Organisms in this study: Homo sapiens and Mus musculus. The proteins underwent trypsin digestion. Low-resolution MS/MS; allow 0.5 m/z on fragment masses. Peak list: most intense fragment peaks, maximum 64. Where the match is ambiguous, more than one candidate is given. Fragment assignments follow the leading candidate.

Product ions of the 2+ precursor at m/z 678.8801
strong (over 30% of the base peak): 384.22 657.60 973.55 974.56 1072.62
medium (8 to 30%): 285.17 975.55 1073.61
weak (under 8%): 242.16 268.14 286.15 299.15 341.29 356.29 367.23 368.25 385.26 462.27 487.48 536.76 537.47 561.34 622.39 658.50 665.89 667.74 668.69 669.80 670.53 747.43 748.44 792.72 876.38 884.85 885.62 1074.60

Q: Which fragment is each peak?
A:
| m/z | ion |
|---|---|
| 462.27 | y4 |
| 747.43 | y6 |
| 973.55 | y8 |
| 487.48 | y8²⁺ |
| 1072.62 | y9 |
| 536.76 | y9²⁺ |
| 285.17 | b2 |
| 384.22 | b3 |
| 268.14 | b2-NH3 |
| 367.23 | b3-NH3 |
| 356.29 | a3 |
| 368.25 | b3-NH3 iso1 |
| 385.26 | b3 iso1 |
| 748.44 | y6 iso1 |
| 974.56 | y8 iso1 |
| 1073.61 | y9 iso1 |

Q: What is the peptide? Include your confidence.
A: LK(carb)VPEWVDTVK
Certainty: 90%

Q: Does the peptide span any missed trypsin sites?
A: No.

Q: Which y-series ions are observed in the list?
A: y4, y6, y8 and y9.